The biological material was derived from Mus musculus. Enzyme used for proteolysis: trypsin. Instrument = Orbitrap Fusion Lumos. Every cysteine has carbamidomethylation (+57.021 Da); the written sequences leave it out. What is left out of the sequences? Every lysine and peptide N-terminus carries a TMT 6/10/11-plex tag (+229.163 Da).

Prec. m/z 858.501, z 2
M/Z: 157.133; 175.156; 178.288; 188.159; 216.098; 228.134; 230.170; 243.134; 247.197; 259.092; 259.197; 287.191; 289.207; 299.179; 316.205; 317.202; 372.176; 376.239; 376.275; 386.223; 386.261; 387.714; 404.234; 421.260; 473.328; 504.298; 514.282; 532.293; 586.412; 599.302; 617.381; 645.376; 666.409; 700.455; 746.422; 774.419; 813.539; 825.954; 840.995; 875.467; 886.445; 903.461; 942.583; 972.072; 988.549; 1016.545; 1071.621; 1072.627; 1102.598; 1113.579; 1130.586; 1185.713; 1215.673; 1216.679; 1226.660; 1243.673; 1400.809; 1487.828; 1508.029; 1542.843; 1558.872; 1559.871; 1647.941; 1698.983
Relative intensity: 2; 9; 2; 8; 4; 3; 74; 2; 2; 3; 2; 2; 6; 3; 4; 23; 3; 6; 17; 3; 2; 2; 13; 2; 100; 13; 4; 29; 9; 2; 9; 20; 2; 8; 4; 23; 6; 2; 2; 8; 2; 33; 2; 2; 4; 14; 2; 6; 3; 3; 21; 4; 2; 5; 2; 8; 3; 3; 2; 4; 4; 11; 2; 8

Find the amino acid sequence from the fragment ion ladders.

The precursor appears at m/z 858.501 with charge 2+; its neutral mass is 1714.987 Da.

y ladder as read from the C-terminus, with water plus a proton (19.018) as the base:
y1 376.275: +357.257 = K(+229.16)
y2 473.328: +97.053 = P
y3 586.412: +113.084 = L/I
y4 700.455: +114.043 = N
y5 813.539: +113.084 = L/I
y6 942.583: +129.044 = E
y7 1071.621: +129.038 = E
Mass difference, last y ion to MH+: 644.37 = an unassigned stretch

b ladder, read from the N-terminal end, beginning with a proton (1.007):
b1 317.202: +316.195 = S with the terminal +229.16
b2 404.234: +87.032 = S
b3 532.293: +128.059 = Q
b4 645.376: +113.083 = L/I
b5 774.419: +129.043 = E
b6 903.461: +129.042 = E
b7 1016.545: +113.084 = L/I
b8 1130.586: +114.041 = N
b9 1243.673: +113.087 = L/I
Remaining mass between the last b ion and MH+ - H2O: 454.31 = tentatively K(+229.16) + P, order unknown

Peptide matched to the spectrum: SSQIEELNLPK, computed mass 1714.987 Da. Telling L from I takes more than these masses.

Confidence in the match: 99%
Peaks accounted for: 216.10 internal SQ; 228.13 internal LN; 230.17 intact tag; 243.13 internal IE; 259.09 internal EE; 289.21 a1; 317.20 b1; 372.18 internal IEE; 376.24 a2; 376.28 y1; 386.22 b2-H2O; 404.23 b2; 473.33 y2; 504.30 a3; 514.28 b3-H2O; 532.29 b3; 586.41 y3; 617.38 a4; 645.38 b4; 700.46 y4; 746.42 a5; 774.42 b5; 813.54 y5; 875.47 a6; 903.46 b6; 942.58 y6; 988.55 a7; 1016.55 b7; 1071.62 y7; 1102.60 a8; 1130.59 b8; 1215.67 a9; 1243.67 b9